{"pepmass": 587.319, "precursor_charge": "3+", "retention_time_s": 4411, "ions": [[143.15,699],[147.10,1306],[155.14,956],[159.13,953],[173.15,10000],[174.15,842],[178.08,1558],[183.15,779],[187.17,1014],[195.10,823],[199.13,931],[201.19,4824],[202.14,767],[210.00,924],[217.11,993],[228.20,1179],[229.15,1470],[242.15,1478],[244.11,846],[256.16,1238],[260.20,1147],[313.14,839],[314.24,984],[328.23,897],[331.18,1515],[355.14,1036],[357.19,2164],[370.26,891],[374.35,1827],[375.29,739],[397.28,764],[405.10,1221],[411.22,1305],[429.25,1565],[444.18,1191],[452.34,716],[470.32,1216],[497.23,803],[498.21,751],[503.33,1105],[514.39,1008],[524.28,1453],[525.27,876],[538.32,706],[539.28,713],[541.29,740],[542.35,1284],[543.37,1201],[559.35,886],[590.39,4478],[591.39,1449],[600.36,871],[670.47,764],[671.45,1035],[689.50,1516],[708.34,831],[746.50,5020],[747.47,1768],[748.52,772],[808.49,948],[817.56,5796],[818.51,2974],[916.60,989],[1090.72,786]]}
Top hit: TVLDLQSSVAGVSENLK (very high, 99%)
Modified residues: none
Molecular formula: C75H130N20O28
Calculated monoisotopic mass: 1758.9363 Da
Explained intensity: 58%
Bond coverage: 14 of 16
Order not shown by the fragments: T1-V2
Assigned peaks: a2 at 173.15 | y8 at 817.56 | y7 at 746.50 | b2 at 201.19 | y5 at 590.39 | y8 13C at 818.51 | y3 at 374.35 | y7 13C at 747.47 | b4 at 429.25 | y6 at 689.50 | b5-H2O at 524.28 | y5 13C at 591.39 | y1 at 147.10 | b4-H2O at 411.22 | b5 at 542.35 | y2 at 260.20 | y4 at 503.33 | y6-H2O at 671.45 | a5 at 514.39 | y9 at 916.60 | b3 at 314.24 | y11 at 1090.72 | b2-H2O at 183.15 | b6 at 670.47

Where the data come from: The peptides result from digestion with trypsin. Fragmentation by HCD. The fragment scans are low resolution (about ±0.5 m/z).